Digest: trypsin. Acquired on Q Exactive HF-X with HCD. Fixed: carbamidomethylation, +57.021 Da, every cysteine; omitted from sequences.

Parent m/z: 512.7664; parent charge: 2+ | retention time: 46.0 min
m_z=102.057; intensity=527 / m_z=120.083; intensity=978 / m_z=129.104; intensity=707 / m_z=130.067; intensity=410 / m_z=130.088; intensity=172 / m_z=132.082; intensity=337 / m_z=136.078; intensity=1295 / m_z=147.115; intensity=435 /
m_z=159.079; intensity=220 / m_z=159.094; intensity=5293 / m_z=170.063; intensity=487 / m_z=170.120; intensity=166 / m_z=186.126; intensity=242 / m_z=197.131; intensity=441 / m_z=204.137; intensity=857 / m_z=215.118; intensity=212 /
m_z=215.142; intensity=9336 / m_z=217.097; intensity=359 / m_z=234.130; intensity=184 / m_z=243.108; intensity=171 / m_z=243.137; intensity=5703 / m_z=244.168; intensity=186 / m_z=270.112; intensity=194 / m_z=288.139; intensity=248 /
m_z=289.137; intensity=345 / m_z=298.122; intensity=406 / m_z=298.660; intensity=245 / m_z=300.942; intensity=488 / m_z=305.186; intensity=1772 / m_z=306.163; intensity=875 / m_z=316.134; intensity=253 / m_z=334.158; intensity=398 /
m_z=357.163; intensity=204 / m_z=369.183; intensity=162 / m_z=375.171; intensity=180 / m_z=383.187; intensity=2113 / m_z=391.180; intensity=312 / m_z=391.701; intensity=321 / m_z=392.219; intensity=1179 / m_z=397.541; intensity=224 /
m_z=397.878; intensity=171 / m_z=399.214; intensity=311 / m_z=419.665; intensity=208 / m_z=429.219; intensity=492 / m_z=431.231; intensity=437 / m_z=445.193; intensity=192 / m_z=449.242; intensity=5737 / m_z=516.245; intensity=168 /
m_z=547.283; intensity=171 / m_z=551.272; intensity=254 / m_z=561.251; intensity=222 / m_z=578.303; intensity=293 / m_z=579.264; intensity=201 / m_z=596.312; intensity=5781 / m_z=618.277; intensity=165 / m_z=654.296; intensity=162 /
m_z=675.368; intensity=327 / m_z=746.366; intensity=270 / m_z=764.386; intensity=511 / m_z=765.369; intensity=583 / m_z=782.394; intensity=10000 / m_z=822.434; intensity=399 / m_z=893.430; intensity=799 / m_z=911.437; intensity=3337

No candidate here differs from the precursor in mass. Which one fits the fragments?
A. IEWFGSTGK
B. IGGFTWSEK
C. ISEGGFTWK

Best fit: A
Matched fragment ions of the b and y series: 12 for A, 2 for B and 2 for C.

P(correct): 99%
Peaks accounted for:
| m/z | ion |
|---|---|
| 147.115 | y1 +K |
| 204.137 | y2 +G |
| 305.186 | y3 +T |
| 392.219 | y4 +S |
| 449.242 | y5 +G |
| 596.312 | y6 +F |
| 298.660 | y6^2+ |
| 782.394 | y7 +W |
| 391.701 | y7^2+ |
| 911.437 | y8 +E |
| 243.137 | b2 +IE |
| 429.219 | b3 +W |
| 129.104 | y1-H2O |
| 130.088 | y1-NH3 |
| 186.126 | y2-H2O |
| 431.231 | y5-H2O |
| 578.303 | y6-H2O |
| 764.386 | y7-H2O |
| 765.369 | y7-NH3 |
| 383.187 | y7-NH3^2+ |
| 893.430 | y8-H2O |
| 215.142 | a2 |
| 159.079 | int TG |
| 288.139 | int EW-CO |
| 298.122 | int EW-H2O |
| 306.163 | int WF-CO |
| 316.134 | int EW |
| 334.158 | int WF |
| 391.180 | int WFG |
| 102.057 | Imm-E |
| 120.083 | Imm-F |
| 159.094 | Imm-W |